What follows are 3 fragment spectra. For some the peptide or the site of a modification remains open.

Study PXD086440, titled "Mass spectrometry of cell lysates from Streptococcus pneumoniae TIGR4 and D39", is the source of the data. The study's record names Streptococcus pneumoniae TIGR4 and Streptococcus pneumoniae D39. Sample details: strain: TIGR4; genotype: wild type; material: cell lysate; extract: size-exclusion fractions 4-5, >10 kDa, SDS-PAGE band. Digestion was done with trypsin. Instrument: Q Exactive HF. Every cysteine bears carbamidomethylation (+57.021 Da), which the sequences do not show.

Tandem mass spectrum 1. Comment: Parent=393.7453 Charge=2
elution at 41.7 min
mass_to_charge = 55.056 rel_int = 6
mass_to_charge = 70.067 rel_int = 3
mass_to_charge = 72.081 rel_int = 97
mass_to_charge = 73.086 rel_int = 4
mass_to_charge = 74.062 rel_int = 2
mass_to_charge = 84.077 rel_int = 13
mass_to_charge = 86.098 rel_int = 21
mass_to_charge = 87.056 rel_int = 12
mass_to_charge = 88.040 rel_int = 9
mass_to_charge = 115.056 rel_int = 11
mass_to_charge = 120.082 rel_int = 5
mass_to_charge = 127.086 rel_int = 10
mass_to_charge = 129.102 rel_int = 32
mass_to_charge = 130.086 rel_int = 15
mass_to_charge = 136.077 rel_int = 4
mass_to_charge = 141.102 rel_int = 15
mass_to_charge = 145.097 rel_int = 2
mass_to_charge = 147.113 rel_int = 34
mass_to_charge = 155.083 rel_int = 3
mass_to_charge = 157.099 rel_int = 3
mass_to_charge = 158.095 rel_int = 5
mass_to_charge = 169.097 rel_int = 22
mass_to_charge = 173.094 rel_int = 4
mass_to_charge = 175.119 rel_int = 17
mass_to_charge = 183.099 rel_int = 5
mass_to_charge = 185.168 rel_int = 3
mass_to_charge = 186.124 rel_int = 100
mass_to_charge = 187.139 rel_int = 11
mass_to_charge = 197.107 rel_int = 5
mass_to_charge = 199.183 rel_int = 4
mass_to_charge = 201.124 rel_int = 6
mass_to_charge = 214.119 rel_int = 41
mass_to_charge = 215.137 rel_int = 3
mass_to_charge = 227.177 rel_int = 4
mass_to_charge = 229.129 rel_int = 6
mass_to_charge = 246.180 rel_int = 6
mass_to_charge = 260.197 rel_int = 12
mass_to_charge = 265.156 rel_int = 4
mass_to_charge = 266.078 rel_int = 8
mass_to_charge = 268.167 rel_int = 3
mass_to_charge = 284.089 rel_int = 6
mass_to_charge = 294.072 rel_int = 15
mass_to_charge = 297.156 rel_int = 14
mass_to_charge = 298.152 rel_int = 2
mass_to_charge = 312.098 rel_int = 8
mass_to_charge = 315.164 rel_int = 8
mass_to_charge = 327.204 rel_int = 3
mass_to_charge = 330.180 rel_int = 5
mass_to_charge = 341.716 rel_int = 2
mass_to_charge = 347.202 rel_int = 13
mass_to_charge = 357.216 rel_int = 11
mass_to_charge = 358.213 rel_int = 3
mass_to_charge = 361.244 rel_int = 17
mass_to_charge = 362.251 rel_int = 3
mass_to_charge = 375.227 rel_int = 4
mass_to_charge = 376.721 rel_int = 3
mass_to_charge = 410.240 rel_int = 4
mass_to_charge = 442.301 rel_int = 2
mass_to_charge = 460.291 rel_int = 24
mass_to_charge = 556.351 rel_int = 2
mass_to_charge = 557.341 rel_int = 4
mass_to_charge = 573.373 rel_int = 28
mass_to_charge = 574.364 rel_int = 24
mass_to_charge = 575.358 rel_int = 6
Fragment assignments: y1 +R = 175.119, y3 +TA = 347.202, y4 +L = 460.291, y5 +I = 573.373, b2 +NV = 214.119, b3 +I = 327.204, y1-NH3 = 158.095, y2-NH3 = 229.129, y3-NH3 = 330.180, y5-NH3 = 556.351, a1 = 87.056, a2 = 186.124, int TA-CO = 145.097, int TA-H2O = 155.083, int TA = 173.094, int IL-CO = 199.183, int LT = 215.137, int IL = 227.177, imm. V = 72.081, imm. T = 74.062, imm. L/I = 86.098, imm. V iso1 = 73.086
Assignment: NVILTAR, 0.75
Measured neutral mass: 785.476 Da

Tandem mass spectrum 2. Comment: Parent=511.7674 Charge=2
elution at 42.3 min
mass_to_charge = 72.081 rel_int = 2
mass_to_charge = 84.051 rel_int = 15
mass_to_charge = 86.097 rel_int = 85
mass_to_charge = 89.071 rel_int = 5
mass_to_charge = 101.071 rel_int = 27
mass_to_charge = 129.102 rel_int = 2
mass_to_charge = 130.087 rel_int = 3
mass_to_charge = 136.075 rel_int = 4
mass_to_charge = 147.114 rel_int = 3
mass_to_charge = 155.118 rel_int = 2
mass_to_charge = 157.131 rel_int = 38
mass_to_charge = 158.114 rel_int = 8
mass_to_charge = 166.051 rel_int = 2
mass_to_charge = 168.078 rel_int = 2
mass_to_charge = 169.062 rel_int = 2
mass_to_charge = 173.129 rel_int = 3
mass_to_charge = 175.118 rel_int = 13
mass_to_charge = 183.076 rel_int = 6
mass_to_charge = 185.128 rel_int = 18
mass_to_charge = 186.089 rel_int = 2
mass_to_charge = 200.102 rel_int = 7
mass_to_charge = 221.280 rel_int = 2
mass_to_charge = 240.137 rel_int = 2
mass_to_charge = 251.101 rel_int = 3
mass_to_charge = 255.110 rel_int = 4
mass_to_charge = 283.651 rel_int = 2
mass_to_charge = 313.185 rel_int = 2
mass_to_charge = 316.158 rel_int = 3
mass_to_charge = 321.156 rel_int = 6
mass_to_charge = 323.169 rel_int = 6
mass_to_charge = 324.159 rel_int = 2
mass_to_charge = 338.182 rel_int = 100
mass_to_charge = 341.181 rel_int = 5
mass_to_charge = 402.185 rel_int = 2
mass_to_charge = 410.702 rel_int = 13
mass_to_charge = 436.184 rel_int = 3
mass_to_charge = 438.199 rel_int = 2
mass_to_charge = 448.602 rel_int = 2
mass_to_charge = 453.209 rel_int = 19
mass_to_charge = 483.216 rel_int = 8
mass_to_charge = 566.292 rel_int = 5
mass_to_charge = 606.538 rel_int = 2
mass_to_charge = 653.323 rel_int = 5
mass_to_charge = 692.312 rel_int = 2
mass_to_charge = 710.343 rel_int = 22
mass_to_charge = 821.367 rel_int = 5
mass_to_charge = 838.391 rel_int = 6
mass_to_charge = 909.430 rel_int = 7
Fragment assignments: y1 +R = 175.118, y2 +Y = 338.182, y3 +D = 453.209, y4 +I = 566.292, y4++ = 283.651, y5 +S = 653.323, y6 +G = 710.343, y7 +Q = 838.391, y8 +A = 909.430, b2 +IA = 185.128, b3 +Q = 313.185, y2-NH3 = 321.156, y3-NH3 = 436.184, y7-NH3 = 821.367, y7-H2O++ = 410.702, a2 = 157.131, int QG = 186.089, int AQ = 200.102, imm. L/I = 86.097, imm. Q = 101.071, imm. Y = 136.075
Assignment: IAQGSIDYR, 0.99
Molecular formula: C44H71N13O15 | Measured neutral mass: 1021.520 Da

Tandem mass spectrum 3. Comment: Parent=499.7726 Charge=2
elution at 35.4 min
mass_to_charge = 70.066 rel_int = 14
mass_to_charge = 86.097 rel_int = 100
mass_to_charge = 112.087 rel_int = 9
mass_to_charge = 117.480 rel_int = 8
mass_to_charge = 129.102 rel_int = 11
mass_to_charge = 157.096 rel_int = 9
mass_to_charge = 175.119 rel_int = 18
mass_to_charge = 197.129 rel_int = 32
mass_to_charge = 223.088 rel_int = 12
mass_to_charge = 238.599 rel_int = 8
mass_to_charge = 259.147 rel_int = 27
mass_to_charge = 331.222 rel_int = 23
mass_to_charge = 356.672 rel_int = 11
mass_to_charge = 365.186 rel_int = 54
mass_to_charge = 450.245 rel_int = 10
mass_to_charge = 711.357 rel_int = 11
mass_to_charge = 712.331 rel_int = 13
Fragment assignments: y1 +R = 175.119, y2 +R = 331.222, y4++ +AD = 259.147, y6++ +PD = 365.186, y8++ +GI = 450.245, b2 +VG = 157.096, y6-H2O = 711.357, y6-NH3 = 712.331, y6-NH3++ = 356.672, a2 = 129.102, imm. P = 70.066, imm. L/I = 86.097, imm. R-NH3 = 112.087
Assignment: VGIPDADRR, 0.99
Molecular formula: C41H71N15O14 | Measured neutral mass: 997.531 Da